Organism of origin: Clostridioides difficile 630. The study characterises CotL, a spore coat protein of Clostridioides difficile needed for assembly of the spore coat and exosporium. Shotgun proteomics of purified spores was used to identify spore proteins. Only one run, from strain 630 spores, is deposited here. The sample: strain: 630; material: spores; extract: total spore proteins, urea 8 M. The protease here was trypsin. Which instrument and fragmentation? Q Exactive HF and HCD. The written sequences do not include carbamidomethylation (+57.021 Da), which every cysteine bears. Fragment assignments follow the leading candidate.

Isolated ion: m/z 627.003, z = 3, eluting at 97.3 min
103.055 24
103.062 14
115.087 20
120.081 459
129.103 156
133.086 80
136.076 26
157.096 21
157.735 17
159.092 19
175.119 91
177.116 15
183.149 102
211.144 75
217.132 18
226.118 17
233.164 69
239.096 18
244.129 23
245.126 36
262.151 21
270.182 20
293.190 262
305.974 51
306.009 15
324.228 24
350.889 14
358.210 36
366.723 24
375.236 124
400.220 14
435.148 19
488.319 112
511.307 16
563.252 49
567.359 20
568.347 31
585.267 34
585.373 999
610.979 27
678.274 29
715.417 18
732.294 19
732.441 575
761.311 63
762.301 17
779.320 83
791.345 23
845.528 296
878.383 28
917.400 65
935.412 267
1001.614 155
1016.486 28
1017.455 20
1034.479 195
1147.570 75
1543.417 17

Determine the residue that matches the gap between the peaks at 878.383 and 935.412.
The residue matching the gap of 57.029 is glycine (G), residue mass 57.021.

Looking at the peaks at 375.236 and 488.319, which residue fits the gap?
The step is 113.083; leucine or isoleucine (L/I) has residue mass 113.084 and matches it.

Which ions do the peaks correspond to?
- y1, 175.119
- y2, 262.151
- y3, 375.236
- y4, 488.319
- y5, 585.373
- y5++, 293.190
- y6, 732.441
- y6++, 366.723
- y7, 845.528
- y9, 1001.614
- b2, 244.129
- b5, 563.252
- b6, 678.274
- b7, 779.320
- b8, 878.383
- b9, 935.412
- b10, 1034.479
- b11, 1147.570
- y2-NH3, 245.126
- y3-NH3, 358.210
- y5-H2O, 567.359
- y5-NH3, 568.347
- y6-NH3, 715.417
- b2-H2O, 226.118
- b7-H2O, 761.311
- b7-NH3, 762.301
- b9-H2O, 917.400
- b10-NH3, 1017.455
- int VG-CO, 129.103
- int VG, 157.096
- int PI-CO, 183.149
- int PI, 211.144
- int GVI, 270.182
- int PIL, 324.228
- int FGDD, 435.148
- immonium F, 120.081

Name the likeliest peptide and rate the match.
DKFGDDTVGVIFPILSR (98%)

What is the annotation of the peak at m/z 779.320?
Ion b7 is the peak at m/z 779.320: the first 7 residues (DKFGDDT), charge 1+.

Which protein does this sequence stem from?
Coenzyme F420:L-glutamate ligase-like domain-containing protein (CD630_19530, Q187R2), residues 74 to 90.